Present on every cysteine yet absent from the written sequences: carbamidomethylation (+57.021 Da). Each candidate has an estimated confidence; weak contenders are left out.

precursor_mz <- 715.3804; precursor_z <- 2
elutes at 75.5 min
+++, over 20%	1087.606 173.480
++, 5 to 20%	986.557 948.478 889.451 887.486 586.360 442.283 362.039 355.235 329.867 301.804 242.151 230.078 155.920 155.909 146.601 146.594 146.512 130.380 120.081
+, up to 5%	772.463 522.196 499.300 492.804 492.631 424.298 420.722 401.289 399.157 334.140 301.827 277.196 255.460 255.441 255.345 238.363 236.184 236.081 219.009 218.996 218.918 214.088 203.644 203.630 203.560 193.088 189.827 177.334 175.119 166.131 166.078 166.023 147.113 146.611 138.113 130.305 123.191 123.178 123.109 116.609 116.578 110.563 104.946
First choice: NDLTVDELEIIR (99%)
Precursor mass error: +0.2 ppm; Backbone bonds with an ion: 7 of 11; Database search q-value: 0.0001; Organism: Nitratidesulfovibrio vulgaris; Neutral mass: 1428.746 Da; Order not fixed by the main ion series: N1-D2, E7-E9
Marked peaks: 175.119 -> y1 +R, 401.289 -> y3 +II, 772.463 -> y6 +ELE, 887.486 -> y7 +D, 986.557 -> y8 +V, 1087.606 -> y9 +T, 230.078 -> b2 +ND
Further peaks fit a co-eluting peptide: AAVILISDGEANVGMDPVTAAK (3+, m/z 714.71): 147.113 -> y1, 242.151 -> b3, 355.235 -> b4, 586.360 -> y6, 889.451 -> y9

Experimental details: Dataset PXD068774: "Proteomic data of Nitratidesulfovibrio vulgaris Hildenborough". Sample: Nitratidesulfovibrio vulgaris str. Hildenborough. Experimental condition: strain: Hildenborough DSM 644; material: whole cell pellet; treatment: no sulfamethoxazole; dose: 0 µM; medium: hydrogen, acetate, sulfate; time: day 31, late stationary phase; extract: tryptic digest of crude extract. Protease: trypsin. The spectra come from Orbitrap Fusion, and fragmentation was by HCD.